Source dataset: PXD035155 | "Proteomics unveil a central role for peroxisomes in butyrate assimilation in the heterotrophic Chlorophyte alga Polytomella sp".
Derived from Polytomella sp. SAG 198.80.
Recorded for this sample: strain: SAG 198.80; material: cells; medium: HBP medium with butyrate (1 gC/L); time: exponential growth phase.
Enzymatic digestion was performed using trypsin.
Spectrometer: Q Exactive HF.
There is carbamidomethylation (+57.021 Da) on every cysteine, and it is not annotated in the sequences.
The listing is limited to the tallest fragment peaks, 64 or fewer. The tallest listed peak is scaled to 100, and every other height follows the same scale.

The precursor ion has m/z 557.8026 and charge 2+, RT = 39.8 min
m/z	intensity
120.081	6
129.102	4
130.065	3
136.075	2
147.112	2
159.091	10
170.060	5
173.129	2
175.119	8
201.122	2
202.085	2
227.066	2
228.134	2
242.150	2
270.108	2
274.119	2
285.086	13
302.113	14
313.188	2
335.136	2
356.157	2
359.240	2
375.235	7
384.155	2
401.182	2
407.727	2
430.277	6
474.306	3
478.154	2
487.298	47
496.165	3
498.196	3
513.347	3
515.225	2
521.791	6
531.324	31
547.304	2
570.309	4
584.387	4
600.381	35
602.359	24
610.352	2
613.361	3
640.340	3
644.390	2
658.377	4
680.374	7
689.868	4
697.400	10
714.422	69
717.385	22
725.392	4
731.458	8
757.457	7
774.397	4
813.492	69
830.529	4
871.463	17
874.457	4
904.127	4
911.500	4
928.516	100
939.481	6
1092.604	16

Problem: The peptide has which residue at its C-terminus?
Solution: Arginine, i.e. R.

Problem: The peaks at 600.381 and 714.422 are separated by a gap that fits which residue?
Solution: The difference is 114.041, which corresponds to asparagine (N), residue mass 114.043.

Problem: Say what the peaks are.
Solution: y1 +R at 175.12; y3 +LA at 359.24; y4 +A at 430.28; y5 +G at 487.30; y6 +L at 600.38; y7 +N at 714.42; y8 +V at 813.49; y9 +D at 928.52; b2 +WD at 302.11; b3 +V at 401.18; b4 +N at 515.23; y7-NH3 at 697.40; y9-NH3 at 911.50; b4-NH3 at 498.20; a2 at 274.12; internal NL at 228.13; internal LGA at 242.15; internal GALA at 313.19; imm. W at 159.09

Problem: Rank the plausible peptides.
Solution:
1. WDVNLGALAR, 99%
Probable co-eluting peptide: VPPTLKPEHAAPLLCAGVTVFAPLKR [z=5] - y4 at 513.35; y5 at 584.39; y6 at 731.46; y7 at 830.53